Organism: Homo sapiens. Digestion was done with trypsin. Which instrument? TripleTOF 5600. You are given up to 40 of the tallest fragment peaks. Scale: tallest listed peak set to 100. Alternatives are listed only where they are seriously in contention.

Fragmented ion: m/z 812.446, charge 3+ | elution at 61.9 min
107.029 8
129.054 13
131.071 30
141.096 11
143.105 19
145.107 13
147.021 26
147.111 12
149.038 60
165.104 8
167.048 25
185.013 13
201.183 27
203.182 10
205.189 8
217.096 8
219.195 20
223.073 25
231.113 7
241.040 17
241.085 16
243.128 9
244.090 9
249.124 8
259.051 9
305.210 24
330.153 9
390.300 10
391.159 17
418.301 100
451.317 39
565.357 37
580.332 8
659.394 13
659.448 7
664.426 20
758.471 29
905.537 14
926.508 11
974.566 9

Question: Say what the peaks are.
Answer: 418.301 -> b1, 451.317 -> y1, 565.357 -> y2, 758.471 -> b5, 305.210 -> intact tag, 664.426 -> y3, 391.159 -> internal FQD, 905.537 -> b6, 659.394 -> b4, 926.508 -> y5, 390.300 -> a1, 974.566 -> b7-18

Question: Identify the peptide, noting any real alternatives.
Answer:
1) [+304.2054]-LPSGVFSLEFQDFVNK[+304.2054] [0.90]

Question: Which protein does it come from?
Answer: Dual specificity mitogen-activated protein kinase kinase 1 (MAP2K1, Q02750), residues 325 to 340.